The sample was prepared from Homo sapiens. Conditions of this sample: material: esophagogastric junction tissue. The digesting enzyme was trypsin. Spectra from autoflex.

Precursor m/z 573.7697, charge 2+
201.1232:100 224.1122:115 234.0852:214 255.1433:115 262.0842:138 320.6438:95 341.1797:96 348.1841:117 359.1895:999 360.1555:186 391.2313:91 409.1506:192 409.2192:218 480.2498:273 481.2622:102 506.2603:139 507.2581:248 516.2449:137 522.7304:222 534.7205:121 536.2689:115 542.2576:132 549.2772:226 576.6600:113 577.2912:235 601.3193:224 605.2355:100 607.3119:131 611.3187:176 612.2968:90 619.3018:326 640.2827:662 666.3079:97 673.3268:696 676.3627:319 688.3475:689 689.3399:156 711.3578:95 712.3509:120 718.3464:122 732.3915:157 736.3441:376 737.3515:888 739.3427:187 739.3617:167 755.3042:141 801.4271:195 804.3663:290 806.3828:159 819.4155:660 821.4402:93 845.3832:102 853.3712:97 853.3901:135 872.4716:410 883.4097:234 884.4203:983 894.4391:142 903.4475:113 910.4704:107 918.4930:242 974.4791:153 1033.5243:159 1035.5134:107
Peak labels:
mz,ion
507.2581,y4+
409.2192,b4+
480.2498,b5+ +A
640.2827,b6+ +C(+57.02)
320.6438,b6++
739.3617,b7+ +V
853.3901,b8+ +N
711.3578,a7+
Proposed peptide: SHAIAC(+57.02)VNQF [60%]; alternatively something else [40%]
Measured neutral mass: 1145.525 Da